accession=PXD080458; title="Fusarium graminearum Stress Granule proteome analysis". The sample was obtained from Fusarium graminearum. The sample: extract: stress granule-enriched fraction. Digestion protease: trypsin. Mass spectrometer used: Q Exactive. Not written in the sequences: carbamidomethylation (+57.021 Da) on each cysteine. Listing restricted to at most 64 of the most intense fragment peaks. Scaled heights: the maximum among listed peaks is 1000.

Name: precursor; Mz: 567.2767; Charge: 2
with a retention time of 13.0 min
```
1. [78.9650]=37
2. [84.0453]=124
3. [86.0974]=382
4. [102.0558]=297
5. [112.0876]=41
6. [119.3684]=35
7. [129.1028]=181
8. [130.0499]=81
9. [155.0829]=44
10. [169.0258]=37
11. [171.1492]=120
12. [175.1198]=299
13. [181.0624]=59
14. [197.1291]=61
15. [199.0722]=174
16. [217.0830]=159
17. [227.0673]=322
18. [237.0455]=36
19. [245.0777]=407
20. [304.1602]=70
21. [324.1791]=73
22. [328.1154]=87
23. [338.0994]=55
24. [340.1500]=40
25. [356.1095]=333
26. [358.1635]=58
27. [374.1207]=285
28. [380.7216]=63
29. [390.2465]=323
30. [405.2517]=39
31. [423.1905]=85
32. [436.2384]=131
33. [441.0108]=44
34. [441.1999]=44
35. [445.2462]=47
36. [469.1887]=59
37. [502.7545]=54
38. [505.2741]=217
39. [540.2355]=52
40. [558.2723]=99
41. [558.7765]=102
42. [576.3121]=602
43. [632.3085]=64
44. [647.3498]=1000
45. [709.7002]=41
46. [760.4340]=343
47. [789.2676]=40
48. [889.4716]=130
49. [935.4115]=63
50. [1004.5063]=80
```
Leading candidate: EDELAADSKR [very high]
Elemental formula: C45H76N14O20 | Monoisotopic mass: 1132.5360 Da | Precursor error: +2.5 ppm | Explained intensity: 80% | Backbone bonds with an ion: 8 of 9 | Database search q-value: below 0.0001 | Residues the ladder does not order: S8-K9
Peak labels: 84.0453 immonium E-H2O, 86.0974 immonium L/I, 102.0558 a1, 112.0876 immonium R-NH3, 175.1198 y1, 217.0830 a2, 227.0673 b2-H2O, 245.0777 b2, 324.1791 y6(2+), 340.1500 internal DEL-H2O, 356.1095 b3-H2O, 358.1635 internal DEL, 374.1207 b3, 380.7216 y7(2+), 390.2465 y3, 436.2384 y8-H2O(2+), 445.2462 y8(2+), 469.1887 b4-H2O, 502.7545 y9(2+), 505.2741 y4, 540.2355 b5-H2O, 558.2723 p-H2O(2+), 558.7765 p-H2O(2+) iso1, 576.3121 y5, 647.3498 y6, 760.4340 y7, 889.4716 y8, 1004.5063 y9